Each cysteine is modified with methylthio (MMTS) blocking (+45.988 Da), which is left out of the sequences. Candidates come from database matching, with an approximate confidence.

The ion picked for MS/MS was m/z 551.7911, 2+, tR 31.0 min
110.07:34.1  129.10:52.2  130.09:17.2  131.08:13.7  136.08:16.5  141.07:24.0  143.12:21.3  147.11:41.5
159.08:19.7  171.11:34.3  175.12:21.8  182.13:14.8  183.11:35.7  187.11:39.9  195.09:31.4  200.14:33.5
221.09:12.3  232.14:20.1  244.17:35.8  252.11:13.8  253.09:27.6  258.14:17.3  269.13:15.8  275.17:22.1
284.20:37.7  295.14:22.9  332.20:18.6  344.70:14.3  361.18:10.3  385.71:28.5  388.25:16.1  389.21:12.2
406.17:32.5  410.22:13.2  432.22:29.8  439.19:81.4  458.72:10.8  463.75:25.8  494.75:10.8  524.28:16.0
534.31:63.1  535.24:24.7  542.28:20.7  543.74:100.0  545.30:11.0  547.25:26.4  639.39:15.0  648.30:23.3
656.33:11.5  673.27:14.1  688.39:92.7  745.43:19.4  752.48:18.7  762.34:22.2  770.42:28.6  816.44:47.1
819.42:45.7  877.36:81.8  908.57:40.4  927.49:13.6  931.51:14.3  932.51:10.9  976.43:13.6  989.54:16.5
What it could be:
#1 GTQAEEVLQK (confidence 0.99)
Modified residues: none
Chemical formula: C46H79N13O18
Share of listed intensity explained: 18%
Observed mass: 1101.568 Da
Explained peaks:
110.07:34.1 [n/a]  129.10:52.2 [y1-H2O]  130.09:17.2 [y1-NH3]  131.08:13.7 [a2]  136.08:16.5 [n/a]  141.07:24.0 [b2-H2O]  143.12:21.3 [n/a]  147.11:41.5 [y1]
159.08:19.7 [b2]  171.11:34.3 [n/a]  175.12:21.8 [n/a]  182.13:14.8 [n/a]  183.11:35.7 [n/a]  187.11:39.9 [n/a]  195.09:31.4 [n/a]  200.14:33.5 [n/a]
221.09:12.3 [n/a]  232.14:20.1 [n/a]  244.17:35.8 [n/a]  252.11:13.8 [n/a]  253.09:27.6 [n/a]  258.14:17.3 [y2-NH3]  269.13:15.8 [b3-H2O]  275.17:22.1 [y2]
284.20:37.7 [n/a]  295.14:22.9 [n/a]  332.20:18.6 [n/a]  344.70:14.3 [n/a]  361.18:10.3 [n/a]  385.71:28.5 [n/a]  388.25:16.1 [y3]  389.21:12.2 [n/a]
406.17:32.5 [n/a]  410.22:13.2 [n/a]  432.22:29.8 [n/a]  439.19:81.4 [n/a]  458.72:10.8 [n/a]  463.75:25.8 [y8-H2O^2]  494.75:10.8 [n/a]  524.28:16.0 [n/a]
534.31:63.1 [n/a]  535.24:24.7 [n/a]  542.28:20.7 [n/a]  543.74:100.0 [n/a]  545.30:11.0 [n/a]  547.25:26.4 [n/a]  639.39:15.0 [n/a]  648.30:23.3 [n/a]
656.33:11.5 [n/a]  673.27:14.1 [n/a]  688.39:92.7 [n/a]  745.43:19.4 [n/a]  752.48:18.7 [n/a]  762.34:22.2 [n/a]  770.42:28.6 [n/a]  816.44:47.1 [y7]
819.42:45.7 [n/a]  877.36:81.8 [n/a]  908.57:40.4 [n/a]  927.49:13.6 [y8-NH3]  931.51:14.3 [n/a]  932.51:10.9 [n/a]  976.43:13.6 [n/a]  989.54:16.5 [n/a]

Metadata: organism=Rattus norvegicus. Conditions of this sample: strain: BXH6 recombinant inbred; material: liver; genotype: wild type. The proteins underwent trypsin digestion. Instrument: Orbitrap Exploris 480, HCD.